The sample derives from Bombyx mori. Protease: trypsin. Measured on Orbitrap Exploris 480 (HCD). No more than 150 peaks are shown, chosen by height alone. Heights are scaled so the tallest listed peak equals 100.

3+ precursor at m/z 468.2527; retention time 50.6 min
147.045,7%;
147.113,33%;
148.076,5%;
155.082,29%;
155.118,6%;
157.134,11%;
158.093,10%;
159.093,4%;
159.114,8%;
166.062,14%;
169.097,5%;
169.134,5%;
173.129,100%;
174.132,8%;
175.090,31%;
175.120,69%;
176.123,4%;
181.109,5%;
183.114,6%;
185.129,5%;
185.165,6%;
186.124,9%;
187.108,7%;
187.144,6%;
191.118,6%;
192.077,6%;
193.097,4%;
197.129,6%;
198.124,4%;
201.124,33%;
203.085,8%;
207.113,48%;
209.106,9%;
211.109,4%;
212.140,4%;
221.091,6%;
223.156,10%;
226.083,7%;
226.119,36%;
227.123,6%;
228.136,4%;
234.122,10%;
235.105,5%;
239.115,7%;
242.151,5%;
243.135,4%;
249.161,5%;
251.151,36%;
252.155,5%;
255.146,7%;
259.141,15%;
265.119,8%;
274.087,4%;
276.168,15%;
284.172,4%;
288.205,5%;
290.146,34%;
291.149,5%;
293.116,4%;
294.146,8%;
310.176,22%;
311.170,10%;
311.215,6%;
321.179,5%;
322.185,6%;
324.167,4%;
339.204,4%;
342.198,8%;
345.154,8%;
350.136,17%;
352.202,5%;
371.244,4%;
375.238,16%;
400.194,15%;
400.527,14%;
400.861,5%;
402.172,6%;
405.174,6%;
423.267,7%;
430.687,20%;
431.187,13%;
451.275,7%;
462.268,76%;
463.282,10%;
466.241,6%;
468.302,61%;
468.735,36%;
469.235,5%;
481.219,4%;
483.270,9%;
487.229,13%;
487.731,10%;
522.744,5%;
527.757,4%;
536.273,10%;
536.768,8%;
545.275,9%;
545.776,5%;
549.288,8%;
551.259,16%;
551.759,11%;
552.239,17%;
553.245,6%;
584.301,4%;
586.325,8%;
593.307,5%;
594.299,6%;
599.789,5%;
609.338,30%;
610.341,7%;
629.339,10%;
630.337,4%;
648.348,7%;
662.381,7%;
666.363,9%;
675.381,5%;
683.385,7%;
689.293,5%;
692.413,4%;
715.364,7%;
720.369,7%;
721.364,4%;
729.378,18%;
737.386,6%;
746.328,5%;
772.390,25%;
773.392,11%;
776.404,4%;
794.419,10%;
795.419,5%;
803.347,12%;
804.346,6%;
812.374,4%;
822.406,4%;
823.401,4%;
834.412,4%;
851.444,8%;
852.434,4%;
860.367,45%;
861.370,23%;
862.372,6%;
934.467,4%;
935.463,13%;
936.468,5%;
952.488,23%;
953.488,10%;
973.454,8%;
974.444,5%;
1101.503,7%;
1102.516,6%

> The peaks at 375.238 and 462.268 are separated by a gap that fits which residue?
A difference of 87.030 is observed; it matches serine (S), residue mass 87.032.

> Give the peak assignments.
175.120 -> y1, 276.168 -> y2, 375.238 -> y3, 462.268 -> y4, 609.338 -> y5, 851.444 -> y7, 952.488 -> y8, 545.275 -> y9^2, 201.124 -> b2, 666.363 -> b6, 794.419 -> b7, 158.093 -> y1-17, 259.141 -> y2-17, 720.369 -> y6-17, 834.412 -> y7-17, 935.463 -> y8-17, 536.273 -> y9-18^2, 536.768 -> y9-17^2, 593.307 -> y10-17^2, 183.114 -> b2-18, 648.348 -> b6-18, 776.404 -> b7-18, 173.129 -> a2, 352.202 -> internal LHT, 466.241 -> internal LHTN, 481.219 -> internal HTNQ, 174.132 -> a2 13C, 176.123 -> y1 13C, 545.776 -> y9^2 13C, 610.341 -> y5 13C, 795.419 -> b7 13C, 936.468 -> y8-17 13C, 953.488 -> y8 13C

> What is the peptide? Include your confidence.
  TVLHTNQFSVTR, 99%
Apparently also in the isolation window: MAPGALGGGHFDDR (3+), giving 203.085 -> b2, 290.146 -> y2, 405.174 -> y3, 746.328 -> y6, 803.347 -> y7, 860.367 -> y8, 973.454 -> y9